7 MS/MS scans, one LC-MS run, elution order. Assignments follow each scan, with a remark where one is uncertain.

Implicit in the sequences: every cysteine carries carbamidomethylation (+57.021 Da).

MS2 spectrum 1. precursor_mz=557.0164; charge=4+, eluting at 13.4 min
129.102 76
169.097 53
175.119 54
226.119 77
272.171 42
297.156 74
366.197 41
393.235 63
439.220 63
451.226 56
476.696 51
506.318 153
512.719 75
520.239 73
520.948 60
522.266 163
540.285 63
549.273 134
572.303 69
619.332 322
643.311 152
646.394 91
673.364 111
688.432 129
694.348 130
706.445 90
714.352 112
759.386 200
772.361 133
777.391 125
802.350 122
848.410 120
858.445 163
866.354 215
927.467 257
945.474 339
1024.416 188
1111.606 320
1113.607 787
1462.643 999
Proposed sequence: AAPQPQAVPGFHHDEPAGEGGR
Confidence: 60%
Competing matches: none found
What each peak is:
mz,ion
175.12,y1
643.31,y7
772.36,y8
512.72,y10(2+)
1462.64,y14
226.12,int PAG
297.16,int APQ
451.23,int PQPQ
522.27,int PQPQA
Probably mixed in: RHVLISVDDSPASM(ox)K (3+), giving b3 393.24, b4 506.32, y5 549.27, y8 866.35

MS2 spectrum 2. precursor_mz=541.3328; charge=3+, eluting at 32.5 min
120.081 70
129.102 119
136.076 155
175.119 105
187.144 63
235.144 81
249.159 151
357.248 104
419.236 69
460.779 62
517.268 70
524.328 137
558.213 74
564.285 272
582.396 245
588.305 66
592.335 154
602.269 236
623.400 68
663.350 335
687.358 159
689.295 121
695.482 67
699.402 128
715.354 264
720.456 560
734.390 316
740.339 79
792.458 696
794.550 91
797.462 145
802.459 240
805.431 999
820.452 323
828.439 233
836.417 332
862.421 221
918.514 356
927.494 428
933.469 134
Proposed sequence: RPTSCLLVLPKPIK
Confidence: 90%
Competing matches: none found
Modifications: only the fixed ones
Chemical formula: C74H132N20O18S
What each peak is:
mz,ion
357.25,y3
582.40,y5
695.48,y6
794.55,y7
602.27,b5
715.35,b6
828.44,b7
129.10,y1-H2O
687.36,a6
Probably mixed in: YLAAVFAGNR (2+), giving y1 175.12, y5 564.29, y7 734.39, y8 805.43, y9 918.51

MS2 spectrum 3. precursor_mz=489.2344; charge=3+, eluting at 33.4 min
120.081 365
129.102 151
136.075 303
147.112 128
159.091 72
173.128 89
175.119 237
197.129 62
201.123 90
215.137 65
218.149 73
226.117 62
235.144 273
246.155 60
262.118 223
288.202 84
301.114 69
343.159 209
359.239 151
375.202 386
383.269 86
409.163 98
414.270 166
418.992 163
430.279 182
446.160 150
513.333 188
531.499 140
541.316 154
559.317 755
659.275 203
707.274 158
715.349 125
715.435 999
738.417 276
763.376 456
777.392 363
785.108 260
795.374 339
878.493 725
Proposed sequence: GNEYTAGDVEAALR
Confidence: 90%
Competing matches: none found
Modifications: none
Chemical formula: C61H96N18O24
What each peak is:
mz,ion
175.12,y1
288.20,y2
359.24,y3
430.28,y4
559.32,y5
301.11,b3
446.16,b4-H2O
343.16,int AGDV
136.08,imm. Y

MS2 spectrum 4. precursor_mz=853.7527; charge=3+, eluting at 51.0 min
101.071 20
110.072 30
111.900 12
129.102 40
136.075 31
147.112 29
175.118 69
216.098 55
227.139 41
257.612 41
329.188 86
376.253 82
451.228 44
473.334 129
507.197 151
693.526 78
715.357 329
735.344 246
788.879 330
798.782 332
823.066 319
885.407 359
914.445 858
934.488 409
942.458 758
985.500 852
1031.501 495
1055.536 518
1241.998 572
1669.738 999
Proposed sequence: (ac)-ALSQKEQDIQM(ox)MLAAQCHLGTK
Confidence: 50%
Competing matches: (ac)-ALSQKEQDIQMM(ox)LAAQCHLGTK 40%
What each peak is under the best match:
mz,ion
147.11,y1
715.36,y6
914.45,y8
985.50,y9
227.14,b2
942.46,b8
1055.54,b9
129.10,y1-H2O
216.10,int SQ
101.07,imm. Q
110.07,imm. H

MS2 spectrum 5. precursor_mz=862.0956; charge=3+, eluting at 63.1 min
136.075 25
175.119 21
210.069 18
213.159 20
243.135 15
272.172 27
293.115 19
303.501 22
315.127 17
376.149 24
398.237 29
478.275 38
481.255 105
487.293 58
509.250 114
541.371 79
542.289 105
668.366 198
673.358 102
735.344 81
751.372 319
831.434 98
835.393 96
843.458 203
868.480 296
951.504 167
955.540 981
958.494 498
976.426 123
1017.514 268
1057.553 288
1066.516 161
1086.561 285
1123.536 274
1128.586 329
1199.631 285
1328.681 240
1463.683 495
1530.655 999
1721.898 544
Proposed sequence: (pyro)-QTDRPAVSIDGYEDVPTSEPALLK
Confidence: 90%
Competing matches: none found
Modifications: cyclisation to pyroglutamate on the N-terminus
Chemical formula: C113H178N28O41
What each peak is:
mz,ion
541.37,y5
955.54,y9
478.28,y9(2+)
751.37,b7
1066.52,b10
1123.54,b11
1530.66,b14
293.12,int YE
136.08,imm. Y

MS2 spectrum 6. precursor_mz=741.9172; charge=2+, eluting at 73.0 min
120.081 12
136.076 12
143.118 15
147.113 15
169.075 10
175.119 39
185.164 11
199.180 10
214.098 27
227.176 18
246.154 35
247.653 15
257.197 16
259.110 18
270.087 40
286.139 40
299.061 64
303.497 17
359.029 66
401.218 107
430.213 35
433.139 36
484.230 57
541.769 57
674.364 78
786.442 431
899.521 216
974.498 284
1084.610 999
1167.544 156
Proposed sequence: GDLIGQILLQQER
Confidence: 90%
Competing matches: none found
Modifications: none
Chemical formula: C64H111N19O21
What each peak is:
mz,ion
175.12,y1
786.44,y6
899.52,y7
1084.61,y9
286.14,b3
199.18,int LI-CO
227.18,int LI

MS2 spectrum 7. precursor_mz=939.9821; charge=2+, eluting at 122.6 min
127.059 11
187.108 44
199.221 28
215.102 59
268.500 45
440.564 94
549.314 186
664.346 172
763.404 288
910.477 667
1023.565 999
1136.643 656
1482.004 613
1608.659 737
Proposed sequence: DVEGQDVLLFVDNIFR
Confidence: 90%
Competing matches: none found
Modifications: none
Chemical formula: C85H131N21O27
What each peak is:
mz,ion
549.31,y4
664.35,y5
763.40,y6
910.48,y7
1023.57,y8
1136.64,y9
215.10,b2
187.11,a2

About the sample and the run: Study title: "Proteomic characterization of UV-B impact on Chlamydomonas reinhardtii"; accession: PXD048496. This one is from Chlamydomonas reinhardtii. Sample details: material: cells, membrane-enriched pellet; treatment: control (UV-B blocked); time: 16 h; medium: High Salt Medium. Peptides were generated by digestion with trypsin. For these measurements the instrument was Q Exactive HF.